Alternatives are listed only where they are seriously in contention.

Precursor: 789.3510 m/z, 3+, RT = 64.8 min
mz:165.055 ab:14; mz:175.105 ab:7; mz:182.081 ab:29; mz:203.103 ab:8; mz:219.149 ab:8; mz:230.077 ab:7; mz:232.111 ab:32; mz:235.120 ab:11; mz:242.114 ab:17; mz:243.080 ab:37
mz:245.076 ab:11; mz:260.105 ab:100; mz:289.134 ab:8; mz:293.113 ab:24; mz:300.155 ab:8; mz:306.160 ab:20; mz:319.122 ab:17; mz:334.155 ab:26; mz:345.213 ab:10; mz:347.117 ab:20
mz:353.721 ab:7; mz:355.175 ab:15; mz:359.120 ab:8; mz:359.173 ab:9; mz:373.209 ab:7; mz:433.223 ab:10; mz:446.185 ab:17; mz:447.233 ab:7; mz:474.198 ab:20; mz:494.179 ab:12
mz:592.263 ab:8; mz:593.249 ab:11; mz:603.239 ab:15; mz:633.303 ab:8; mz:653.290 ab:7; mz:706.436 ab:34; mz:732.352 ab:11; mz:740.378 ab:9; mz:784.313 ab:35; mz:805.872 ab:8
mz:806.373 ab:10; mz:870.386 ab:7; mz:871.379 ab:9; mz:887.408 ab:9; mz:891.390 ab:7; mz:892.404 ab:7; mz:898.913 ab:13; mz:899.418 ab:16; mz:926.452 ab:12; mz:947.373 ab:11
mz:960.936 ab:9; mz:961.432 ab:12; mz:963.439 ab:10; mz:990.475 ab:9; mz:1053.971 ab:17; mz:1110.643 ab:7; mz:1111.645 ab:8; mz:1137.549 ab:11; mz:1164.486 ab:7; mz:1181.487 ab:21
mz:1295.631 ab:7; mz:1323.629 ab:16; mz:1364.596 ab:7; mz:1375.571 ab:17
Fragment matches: 182.081 [y1]; 784.313 [y6]; 947.373 [y7]; 1181.487 [y9]; 1375.571 [y11]; 887.408 [y15 2+]; 960.936 [y16 2+]; 1053.971 [y17 2+]; 260.105 [b2]; 446.185 [b3]; 593.249 [b4]; 892.404 [b7]; 293.113 [y2-H2O]; 232.111 [a2]; 300.155 [int VEA]; 359.120 [int NDE]; 359.173 [int PFN]; 433.223 [int WFV]; 474.198 [int PFND]; 603.239 [int PFNDE]; 961.432 [y16 2+ 13C]
Best candidate: VC[+57.0215]WFVEAVGHPHYPFNDEY (near certain, 99%)
Calculated mass: 2365.0262 Da | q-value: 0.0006 | Organism: Psylliodes chrysocephalus | Observed mass: 2365.031 Da | Order taken from the database: V1-C2, V5-A7, G9-H10, P11-H12, P14-E18

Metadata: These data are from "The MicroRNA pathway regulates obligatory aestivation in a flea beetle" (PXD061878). Sample: Psylliodes chrysocephalus. The sample: material: whole body, adult females (pool of 4). The proteins were cleaved with trypsin. The instrument in this experiment was Q Exactive; ions were fragmented by HCD.